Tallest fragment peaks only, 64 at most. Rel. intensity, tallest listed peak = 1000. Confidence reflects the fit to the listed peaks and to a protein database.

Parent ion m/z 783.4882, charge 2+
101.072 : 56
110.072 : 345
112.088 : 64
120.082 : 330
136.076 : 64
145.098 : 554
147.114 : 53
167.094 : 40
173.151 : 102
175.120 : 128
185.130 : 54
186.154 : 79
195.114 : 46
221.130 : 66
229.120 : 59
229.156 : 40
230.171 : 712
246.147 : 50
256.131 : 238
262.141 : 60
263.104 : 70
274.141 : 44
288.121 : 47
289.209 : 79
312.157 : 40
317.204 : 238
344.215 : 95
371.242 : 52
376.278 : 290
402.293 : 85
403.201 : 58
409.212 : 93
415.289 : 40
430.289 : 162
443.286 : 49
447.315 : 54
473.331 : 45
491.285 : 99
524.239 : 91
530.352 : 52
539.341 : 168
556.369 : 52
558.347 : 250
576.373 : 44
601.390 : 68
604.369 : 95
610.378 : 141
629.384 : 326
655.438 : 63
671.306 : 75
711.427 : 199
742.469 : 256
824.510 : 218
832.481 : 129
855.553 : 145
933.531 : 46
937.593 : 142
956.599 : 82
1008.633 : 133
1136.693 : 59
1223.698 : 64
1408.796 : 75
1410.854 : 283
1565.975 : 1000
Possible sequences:
  (+229.16)-SIQAILTAYK(+229.16), 99%
Formula: C67[13C]8H126N14[15N]2O19
Monoisotopic mass: 1564.9594 Da
Error: +1.5 ppm
Matched intensity: 55%
Precursor neutral mass: 1564.962 Da
Residues the ladder does not order: none
Peak annotations: y_1 = 376.278; y_2 = 539.341; y_3 = 610.378; y_4 = 711.427; y_5 = 824.510; y_6 = 937.593; y_7 = 1008.633; y_8 = 1136.693; b_1 = 317.204; b_2 = 430.289; b_3 = 558.347; b_4 = 629.384; b_5 = 742.469; b_6 = 855.553; b_7 = 956.599; a_1 = 289.209; a_2 = 402.293; a_3 = 530.352; a_4 = 601.390; precursor = 1565.975; imm. Q = 101.072; imm. Y = 136.076; tag ion = 230.171

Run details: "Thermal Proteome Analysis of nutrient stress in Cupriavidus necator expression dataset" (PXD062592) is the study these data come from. Taxonomy: Cupriavidus necator H16. The digestion used trypsin. Which instrument? Q Exactive. These are deconvoluted peaks, so an ion of higher charge, the precursor included, can appear at its 1+ m/z.